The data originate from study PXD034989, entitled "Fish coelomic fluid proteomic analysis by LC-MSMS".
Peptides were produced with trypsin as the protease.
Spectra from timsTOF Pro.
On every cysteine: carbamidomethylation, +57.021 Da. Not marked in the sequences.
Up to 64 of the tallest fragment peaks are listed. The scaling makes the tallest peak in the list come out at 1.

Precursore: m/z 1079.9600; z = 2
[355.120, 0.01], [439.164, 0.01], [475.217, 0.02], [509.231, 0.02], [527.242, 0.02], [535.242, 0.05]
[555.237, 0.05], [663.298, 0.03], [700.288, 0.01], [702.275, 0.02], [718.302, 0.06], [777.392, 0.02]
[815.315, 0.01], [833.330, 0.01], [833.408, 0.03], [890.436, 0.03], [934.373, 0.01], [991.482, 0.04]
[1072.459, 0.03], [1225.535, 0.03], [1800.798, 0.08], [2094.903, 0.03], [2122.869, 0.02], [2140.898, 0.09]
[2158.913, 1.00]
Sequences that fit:
- EDNPVYDTSM(ox)TGGLQGSESR	high, 99%
Mods: oxidation on M10 | Chemical formula: C86H135N25O38S | Monoisotopic mass: 2157.9121 Da | Intensity explained: 85% | Neutral mass: 2157.905 Da | Residues the ladder does not order: E1-N3, P4-V5, S9-M10, G13-L14, G16-R20
Ions assigned:
[355.120, 0.01] (?), [439.164, 0.01] (?), [475.217, 0.02] (int(PVYD)), [509.231, 0.02] (?), [527.242, 0.02] (a5), [535.242, 0.05] (y5)
[555.237, 0.05] (b5), [663.298, 0.03] (y6), [700.288, 0.01] (b6-H2O), [702.275, 0.02] (?), [718.302, 0.06] (b6), [777.392, 0.02] (?)
[815.315, 0.01] (b7-H2O), [833.330, 0.01] (b7), [833.408, 0.03] (y8), [890.436, 0.03] (y9), [934.373, 0.01] (b8), [991.482, 0.04] (y10)
[1072.459, 0.03] (?), [1225.535, 0.03] (y12), [1800.798, 0.08] (y17), [2094.903, 0.03] (?), [2122.869, 0.02] (?), [2140.898, 0.09] (?)
[2158.913, 1.00] (precursor)